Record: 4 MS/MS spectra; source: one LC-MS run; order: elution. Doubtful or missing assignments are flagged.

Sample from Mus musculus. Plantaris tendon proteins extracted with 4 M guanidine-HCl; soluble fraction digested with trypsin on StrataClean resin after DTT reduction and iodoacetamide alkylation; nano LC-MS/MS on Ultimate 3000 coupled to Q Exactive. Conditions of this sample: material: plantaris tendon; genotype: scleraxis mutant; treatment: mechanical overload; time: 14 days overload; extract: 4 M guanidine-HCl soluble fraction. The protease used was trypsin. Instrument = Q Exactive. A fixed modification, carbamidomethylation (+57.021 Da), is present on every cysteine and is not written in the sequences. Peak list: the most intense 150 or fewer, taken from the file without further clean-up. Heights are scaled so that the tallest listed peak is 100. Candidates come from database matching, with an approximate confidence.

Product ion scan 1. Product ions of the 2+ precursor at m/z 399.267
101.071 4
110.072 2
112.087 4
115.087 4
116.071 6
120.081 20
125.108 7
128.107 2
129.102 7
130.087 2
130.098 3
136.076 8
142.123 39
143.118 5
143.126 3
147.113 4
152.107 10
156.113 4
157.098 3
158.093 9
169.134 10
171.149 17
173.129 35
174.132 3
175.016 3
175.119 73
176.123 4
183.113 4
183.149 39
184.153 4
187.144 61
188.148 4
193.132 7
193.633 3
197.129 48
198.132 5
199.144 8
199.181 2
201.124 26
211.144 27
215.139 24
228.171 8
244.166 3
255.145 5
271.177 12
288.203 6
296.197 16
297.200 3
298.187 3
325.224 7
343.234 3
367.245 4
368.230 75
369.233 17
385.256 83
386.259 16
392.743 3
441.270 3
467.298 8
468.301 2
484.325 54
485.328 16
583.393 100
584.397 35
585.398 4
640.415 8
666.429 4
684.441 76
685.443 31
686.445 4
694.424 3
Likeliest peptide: ITVVPIR
ID confidence: 0.99
Mods: none; Chemical formula: C37H68N10O9; Share of listed intensity explained: 82%; Order taken from the database: none
Fragment annotation: imm(R-NH3) (112.087) | y1-NH3+ (158.093) | int VV-CO (171.149) | int TV-CO (173.129) | int TV-CO M+1 (174.132) | y1+ (175.119) | y1+ M+1 (176.123) | int TV-H2O (183.113) | int PI-CO (183.149) | int PI-CO M+1 (184.153) | a2+ (187.144) | a2+ M+1 (188.148) | b2-H2O+ (197.129) | b2-H2O+ M+1 (198.132) | int VV (199.144) | int TV (201.124) | int PI (211.144) | b2+ (215.139) | y2-NH3+ (271.177) | y2+ (288.203) | b3-H2O+ (296.197) | b3-H2O+ M+1 (297.200) | y3-H2O+ (367.245) | y3-NH3+ (368.230) | y3-NH3+ M+1 (369.233) | y3+ (385.256) | y3+ M+1 (386.259) | y4-NH3+ (467.298) | y4-NH3+ M+1 (468.301) | y4+ (484.325) | y4+ M+1 (485.328) | y5+ (583.393) | y5+ M+1 (584.397) | y5+ M+2 (585.398) | y6-H2O+ (666.429) | y6+ (684.441) | y6+ M+1 (685.443) | y6+ M+2 (686.445)

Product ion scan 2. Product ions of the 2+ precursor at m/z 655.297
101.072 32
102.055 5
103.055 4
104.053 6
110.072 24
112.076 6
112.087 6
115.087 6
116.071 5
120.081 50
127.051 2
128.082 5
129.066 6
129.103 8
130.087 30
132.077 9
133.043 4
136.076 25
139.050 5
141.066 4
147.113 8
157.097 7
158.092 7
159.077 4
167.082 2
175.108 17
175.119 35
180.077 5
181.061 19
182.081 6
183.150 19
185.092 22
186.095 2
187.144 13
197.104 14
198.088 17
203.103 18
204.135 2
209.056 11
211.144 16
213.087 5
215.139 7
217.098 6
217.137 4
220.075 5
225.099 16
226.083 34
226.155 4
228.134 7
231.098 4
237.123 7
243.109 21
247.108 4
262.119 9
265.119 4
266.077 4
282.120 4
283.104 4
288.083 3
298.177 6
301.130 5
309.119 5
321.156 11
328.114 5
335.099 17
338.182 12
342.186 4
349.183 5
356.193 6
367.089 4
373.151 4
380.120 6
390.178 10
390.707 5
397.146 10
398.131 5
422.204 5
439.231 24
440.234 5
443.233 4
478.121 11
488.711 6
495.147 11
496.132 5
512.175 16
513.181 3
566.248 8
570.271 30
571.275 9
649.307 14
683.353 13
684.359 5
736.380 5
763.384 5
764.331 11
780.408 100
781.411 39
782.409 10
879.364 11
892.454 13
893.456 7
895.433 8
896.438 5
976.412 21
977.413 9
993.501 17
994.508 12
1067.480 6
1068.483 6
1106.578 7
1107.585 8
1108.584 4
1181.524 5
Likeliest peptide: QNGDDPLMTYR
ID confidence: 0.99
Mods: none; Chemical formula: C54H84N16O20S; Share of listed intensity explained: 44%; Order taken from the database: G3-D4
Fragment annotation: a1+ (101.072) | imm(M) (104.053) | imm(R-NH3) (112.087) | imm(Y) (136.076) | y1-NH3+ (158.092) | y1+ (175.119) | b2-H2O+ (225.099) | b2-NH3+ (226.083) | b2+ (243.109) | b3-H2O+ (282.120) | b3-NH3+ (283.104) | int GDD (288.083) | y2-NH3+ (321.156) | int DDP (328.114) | y2+ (338.182) | int PLM (342.186) | y6++ (390.707) | b4-H2O+ (397.146) | b4-NH3+ (398.131) | y3-NH3+ (422.204) | y3+ (439.231) | y3+ M+1 (440.234) | int PLMT (443.233) | b5-H2O+ (512.175) | b5-H2O+ M+1 (513.181) | y4+ (570.271) | y4+ M+1 (571.275) | y5+ (683.353) | y5+ M+1 (684.359) | y6-NH3+ (763.384) | y6+ (780.408) | y6+ M+1 (781.411) | y6+ M+2 (782.409) | y7+ (895.433) | y7+ M+1 (896.438) | y9+ (1067.480) | y9+ M+1 (1068.483) | y10+ (1181.524)
Likely interfering peptide: FNQMLNQIPNDYHSSR/3 at m/z 655.31, with b2+ (262.119) | y3+ (349.183) | b3+ (390.178) | y5+ (649.307) | y6+ (764.331)

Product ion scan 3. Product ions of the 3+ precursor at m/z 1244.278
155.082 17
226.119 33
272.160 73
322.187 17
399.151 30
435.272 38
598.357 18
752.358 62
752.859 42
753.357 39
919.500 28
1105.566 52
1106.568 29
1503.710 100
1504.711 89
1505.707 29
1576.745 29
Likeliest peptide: SALVQVETDPQSLSDDGTSLLAPGEDGEEQNIIFR
ID confidence: 0.60
Fragment annotation: int PG (155.082) | int PQ (226.119) | b3+ (272.160) | y2+ (322.187) | int PGED (399.151) | y3+ (435.272) | b6+ (598.357) | y13++ (752.358) | y13++ M+1 (752.859) | y13++ M+2 (753.357) | y7+ (919.500) | y9+ (1105.566) | y9+ M+1 (1106.568) | y13+ (1503.710) | y13+ M+1 (1504.711) | y13+ M+2 (1505.707)

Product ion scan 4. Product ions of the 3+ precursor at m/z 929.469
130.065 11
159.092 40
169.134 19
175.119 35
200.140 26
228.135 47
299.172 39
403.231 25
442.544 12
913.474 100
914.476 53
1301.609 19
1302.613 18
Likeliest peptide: NLAIDQVTETTLSVSWDPVQADIDR
ID confidence: 0.90
Mods: none; Chemical formula: C120H192N32O44; Share of listed intensity explained: 90%; Order taken from the database: N1-L2, I4-V14, S15-D17, P18-D22, I23-D24
Fragment annotation: imm(W) (159.092) | y1+ (175.119) | a2+ (200.140) | b2+ (228.135) | b3+ (299.172) | y3+ (403.231) | y8+ (913.474) | y8+ M+1 (914.476) | y11+ (1301.609) | y11+ M+1 (1302.613)